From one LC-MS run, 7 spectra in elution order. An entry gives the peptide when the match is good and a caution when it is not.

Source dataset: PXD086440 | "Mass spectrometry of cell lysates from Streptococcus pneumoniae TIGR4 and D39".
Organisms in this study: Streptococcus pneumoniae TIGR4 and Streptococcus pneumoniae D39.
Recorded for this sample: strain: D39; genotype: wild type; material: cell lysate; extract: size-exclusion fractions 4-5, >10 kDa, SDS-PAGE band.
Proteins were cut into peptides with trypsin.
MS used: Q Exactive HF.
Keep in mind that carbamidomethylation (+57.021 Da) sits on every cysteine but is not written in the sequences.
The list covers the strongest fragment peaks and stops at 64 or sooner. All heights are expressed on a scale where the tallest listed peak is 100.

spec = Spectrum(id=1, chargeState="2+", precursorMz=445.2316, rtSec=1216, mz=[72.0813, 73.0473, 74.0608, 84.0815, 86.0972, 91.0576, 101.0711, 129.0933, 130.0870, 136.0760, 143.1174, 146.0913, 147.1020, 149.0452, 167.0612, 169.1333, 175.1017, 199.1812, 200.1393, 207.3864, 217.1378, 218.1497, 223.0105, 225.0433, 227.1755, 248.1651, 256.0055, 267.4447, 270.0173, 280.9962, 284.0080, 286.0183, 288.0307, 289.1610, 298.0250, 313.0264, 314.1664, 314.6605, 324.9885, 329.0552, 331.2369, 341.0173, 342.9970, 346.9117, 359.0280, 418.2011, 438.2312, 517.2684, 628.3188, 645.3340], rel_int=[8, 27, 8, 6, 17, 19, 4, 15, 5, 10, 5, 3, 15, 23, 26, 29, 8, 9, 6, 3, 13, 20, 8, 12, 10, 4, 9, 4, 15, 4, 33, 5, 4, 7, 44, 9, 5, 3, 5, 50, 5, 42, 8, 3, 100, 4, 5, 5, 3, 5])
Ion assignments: y2 = 289.1610; y3 = 418.2011; y4 = 517.2684; y5 = 645.3340; y5-H2O²⁺ = 314.1664; y5-NH3²⁺ = 314.6605; a2 = 217.1378; immonium V = 72.0813; immonium L/I = 86.0972; immonium Q = 101.0711
Assignment: LMQVENR
Confidence in the match: 90%
Monoisotopic mass: 888.4487 Da
From protein: DNA repair protein RecN (recN, A0A0H2ZQS2)

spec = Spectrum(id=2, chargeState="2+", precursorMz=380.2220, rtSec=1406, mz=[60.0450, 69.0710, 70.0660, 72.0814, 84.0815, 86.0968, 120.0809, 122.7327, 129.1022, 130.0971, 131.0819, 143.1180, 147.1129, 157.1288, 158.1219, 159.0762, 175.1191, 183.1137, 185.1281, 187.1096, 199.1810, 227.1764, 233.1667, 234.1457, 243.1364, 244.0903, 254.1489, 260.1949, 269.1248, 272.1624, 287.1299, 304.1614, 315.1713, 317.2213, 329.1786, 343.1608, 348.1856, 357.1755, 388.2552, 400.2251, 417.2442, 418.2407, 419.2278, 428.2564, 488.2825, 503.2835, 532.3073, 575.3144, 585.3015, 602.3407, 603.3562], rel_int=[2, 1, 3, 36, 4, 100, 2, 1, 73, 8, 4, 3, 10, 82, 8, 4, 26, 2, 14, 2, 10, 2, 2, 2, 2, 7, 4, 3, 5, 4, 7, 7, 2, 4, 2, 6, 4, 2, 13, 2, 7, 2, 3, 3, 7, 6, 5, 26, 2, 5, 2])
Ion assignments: y1 = 175.1191; y2 = 304.1614; y3 = 417.2442; y4 = 488.2825; y5 = 575.3144; b2 = 185.1281; b3 = 272.1624; b3-H2O = 254.1489; immonium S = 60.0450; immonium L/I = 86.0968
Assignment: ALSAIER
Confidence in the match: 98%
Monoisotopic mass: 758.4287 Da
From protein: NADP-dependent glyceraldehyde-3-phosphate dehydrogenase (gapN, A0A0H2ZNN4)

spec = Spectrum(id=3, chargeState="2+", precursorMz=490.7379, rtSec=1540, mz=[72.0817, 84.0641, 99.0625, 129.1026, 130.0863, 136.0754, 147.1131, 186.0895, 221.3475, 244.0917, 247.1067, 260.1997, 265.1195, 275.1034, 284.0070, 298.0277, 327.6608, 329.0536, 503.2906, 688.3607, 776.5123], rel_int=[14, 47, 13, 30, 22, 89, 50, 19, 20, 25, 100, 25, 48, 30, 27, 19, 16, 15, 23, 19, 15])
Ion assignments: y1 = 147.1131; y2 = 260.1997; y4 = 503.2906; y6 = 688.3607; y1-H2O = 129.1026; y1-NH3 = 130.0863; b2-H2O = 275.1034; a2 = 265.1195; internal QD = 244.0917; immonium Y = 136.0754
Assignment: EYGQDQIK
Confidence in the match: 98%
Monoisotopic mass: 979.4611 Da
From protein: Glutathione-disulfide reductase (gor, A0A0H2ZQK4)

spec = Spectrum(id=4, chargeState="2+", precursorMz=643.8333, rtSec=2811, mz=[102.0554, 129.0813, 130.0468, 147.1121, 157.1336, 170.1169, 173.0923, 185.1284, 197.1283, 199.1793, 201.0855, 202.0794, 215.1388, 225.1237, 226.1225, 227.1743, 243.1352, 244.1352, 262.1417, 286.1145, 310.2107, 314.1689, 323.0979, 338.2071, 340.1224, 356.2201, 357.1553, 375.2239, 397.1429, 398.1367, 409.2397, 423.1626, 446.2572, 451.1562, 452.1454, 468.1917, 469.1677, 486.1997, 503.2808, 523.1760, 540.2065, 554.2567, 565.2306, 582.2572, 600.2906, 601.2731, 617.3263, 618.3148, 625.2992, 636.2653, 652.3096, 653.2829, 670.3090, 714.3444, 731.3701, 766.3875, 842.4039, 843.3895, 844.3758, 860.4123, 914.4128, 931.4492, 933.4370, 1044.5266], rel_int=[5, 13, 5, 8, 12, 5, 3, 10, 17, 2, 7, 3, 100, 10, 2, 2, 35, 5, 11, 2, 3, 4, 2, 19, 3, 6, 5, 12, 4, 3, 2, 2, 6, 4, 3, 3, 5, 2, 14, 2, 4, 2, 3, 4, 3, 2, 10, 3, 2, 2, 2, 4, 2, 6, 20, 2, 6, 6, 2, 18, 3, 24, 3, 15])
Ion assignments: y1 = 147.1121; y2 = 262.1417; y3 = 375.2239; y4 = 446.2572; y5 = 503.2808; y6 = 617.3263; y7 = 731.3701; y8 = 860.4123; y9 = 931.4492; y10 = 1044.5266; b2 = 243.1352; b3 = 356.2201; y6-NH3 = 600.2906; y7-NH3 = 714.3444; y8-H2O = 842.4039; y8-NH3 = 843.3895; y9-NH3 = 914.4128; b2-H2O = 225.1237; b3-H2O = 338.2071; b4-H2O = 409.2397; b7-H2O = 766.3875; a1 = 102.0554; a2 = 215.1388; internal LA-CO = 157.1336; internal AE-CO = 173.0923; internal LA = 185.1284; internal IL-CO = 199.1793; internal AE = 201.0855; internal IL = 227.1743; internal NNG = 286.1145; internal LAE = 314.1689; internal NNGA = 357.1553
Assignment: EILAENNGALDK
Confidence in the match: 50%
Other possibilities: EIIAENNGALDK, probability 50%
The sequence fits with Ile and with Leu.

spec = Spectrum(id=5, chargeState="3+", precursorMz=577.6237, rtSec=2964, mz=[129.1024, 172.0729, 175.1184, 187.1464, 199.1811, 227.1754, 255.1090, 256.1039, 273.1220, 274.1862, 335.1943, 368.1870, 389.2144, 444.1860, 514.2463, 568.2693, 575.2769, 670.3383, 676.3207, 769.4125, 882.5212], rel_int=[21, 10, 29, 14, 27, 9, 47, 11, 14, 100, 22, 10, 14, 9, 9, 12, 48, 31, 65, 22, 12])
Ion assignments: y1 = 175.1184; y2 = 274.1862; y3 = 389.2144; y5 = 575.2769; y6 = 676.3207; b2 = 227.1754; a2 = 199.1811
Assignment: LLKDNEDNLTGEDVR
Confidence in the match: 90%
Monoisotopic mass: 1729.8483 Da
From protein: DNA gyrase subunit B (gyrB, P0A4L9)

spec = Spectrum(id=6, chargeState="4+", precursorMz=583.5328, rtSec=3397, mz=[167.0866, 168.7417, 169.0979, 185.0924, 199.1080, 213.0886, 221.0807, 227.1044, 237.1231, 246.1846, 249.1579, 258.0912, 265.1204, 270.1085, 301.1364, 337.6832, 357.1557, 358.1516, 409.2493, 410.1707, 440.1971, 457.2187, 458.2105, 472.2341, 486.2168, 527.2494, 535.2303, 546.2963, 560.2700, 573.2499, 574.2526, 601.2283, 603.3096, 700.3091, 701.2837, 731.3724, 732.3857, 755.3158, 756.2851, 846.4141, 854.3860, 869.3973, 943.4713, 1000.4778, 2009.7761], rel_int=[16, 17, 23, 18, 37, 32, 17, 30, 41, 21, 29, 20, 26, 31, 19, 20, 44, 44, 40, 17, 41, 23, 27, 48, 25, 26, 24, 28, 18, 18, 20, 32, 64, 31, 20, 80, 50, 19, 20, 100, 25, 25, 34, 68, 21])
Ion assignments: y2 = 246.1846; y3 = 409.2493; y4 = 546.2963; y6²⁺ = 337.6832; y7 = 731.3724; y8 = 846.4141; y9 = 943.4713; y9²⁺ = 472.2341; y10 = 1000.4778; b2 = 169.0979; internal GPD = 270.1085; internal GHY = 358.1516; internal GHYV = 457.2187; internal PCVT = 458.2105; internal PEDGK = 527.2494; internal PDGAGH = 535.2303
Assignment: APEDGKPCVTYIGPDGAGHYVK
Confidence in the match: 90%
Monoisotopic mass: 2330.1001 Da
From protein: 6-phosphogluconate dehydrogenase, decarboxylating (gnd, A0A0H2ZLA5)

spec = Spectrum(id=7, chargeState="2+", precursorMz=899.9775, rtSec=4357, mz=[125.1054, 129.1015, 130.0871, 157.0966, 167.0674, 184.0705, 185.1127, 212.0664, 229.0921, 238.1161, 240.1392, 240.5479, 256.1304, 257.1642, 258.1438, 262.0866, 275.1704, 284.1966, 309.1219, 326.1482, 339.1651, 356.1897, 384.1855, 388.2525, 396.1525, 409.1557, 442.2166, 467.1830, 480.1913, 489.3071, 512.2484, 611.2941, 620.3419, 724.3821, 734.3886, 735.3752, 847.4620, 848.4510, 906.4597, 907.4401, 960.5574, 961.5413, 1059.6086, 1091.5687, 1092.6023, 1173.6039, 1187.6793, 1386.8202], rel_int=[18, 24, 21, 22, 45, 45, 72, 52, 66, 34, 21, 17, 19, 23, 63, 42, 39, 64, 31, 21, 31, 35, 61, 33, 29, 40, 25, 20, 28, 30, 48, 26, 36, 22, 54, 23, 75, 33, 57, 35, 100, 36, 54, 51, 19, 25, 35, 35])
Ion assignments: y2 = 275.1704; y3 = 388.2525; y4 = 489.3071; y5 = 620.3419; y6 = 734.3886; y7 = 847.4620; y8 = 960.5574; y9 = 1059.6086; y10 = 1187.6793; b2 = 229.0921; b3 = 326.1482; y1-H2O = 129.1015; y1-NH3 = 130.0871; y2-NH3 = 258.1438; b2-NH3 = 212.0664; b3-NH3 = 309.1219; b4-NH3 = 396.1525; b5-NH3 = 467.1830; internal PSA-H2O = 238.1161; internal PSA = 256.1304; internal QQV = 356.1897; internal PSAQ = 384.1855; internal PSAQQ = 512.2484
Assignment: NNPSAQQVLLNMTIQK
Confidence in the match: 99%
Monoisotopic mass: 1797.9407 Da
From protein: Foldase protein PrsA (prsA, Q04KU8)